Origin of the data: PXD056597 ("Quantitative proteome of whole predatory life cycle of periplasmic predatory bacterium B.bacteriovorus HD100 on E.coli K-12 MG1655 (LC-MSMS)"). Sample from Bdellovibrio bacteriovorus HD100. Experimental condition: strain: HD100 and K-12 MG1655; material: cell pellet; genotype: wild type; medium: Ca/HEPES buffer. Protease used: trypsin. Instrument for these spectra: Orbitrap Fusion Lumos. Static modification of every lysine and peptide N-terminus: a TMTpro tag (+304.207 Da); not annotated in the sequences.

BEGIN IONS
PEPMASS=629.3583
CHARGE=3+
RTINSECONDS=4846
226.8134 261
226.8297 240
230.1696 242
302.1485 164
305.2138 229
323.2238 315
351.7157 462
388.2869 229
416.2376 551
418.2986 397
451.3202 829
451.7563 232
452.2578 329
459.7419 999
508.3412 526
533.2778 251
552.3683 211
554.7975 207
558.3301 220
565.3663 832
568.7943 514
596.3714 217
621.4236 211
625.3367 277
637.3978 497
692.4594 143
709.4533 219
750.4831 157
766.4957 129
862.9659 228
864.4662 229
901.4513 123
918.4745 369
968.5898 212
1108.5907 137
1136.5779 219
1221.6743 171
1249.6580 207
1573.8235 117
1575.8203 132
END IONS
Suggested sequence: RNPMDFALWK [high, 99%]
Chemical formula: C75[13C]14H138N18[15N]4O20S
Theoretical neutral mass: 1885.0530 Da
Error: +0.1 ppm
Share of listed intensity explained: 44%
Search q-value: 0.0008
Measured neutral mass: 1885.053 Da
Peak identities: 451.3202 y1 +K, 637.3978 y2 +W, 750.4831 y3 +L, 968.5898 y5 +FA, 918.4745 b5, 459.7419 b5 2+, 533.2778 b6 2+ +F, 1136.5779 b7 +A, 568.7943 b7 2+, 1249.6580 b8 +L, 625.3367 b8 2+, 558.3301 b2-NH3, 901.4513 b5-NH3, 1108.5907 a7, 1221.6743 a8, 305.2138 tag ion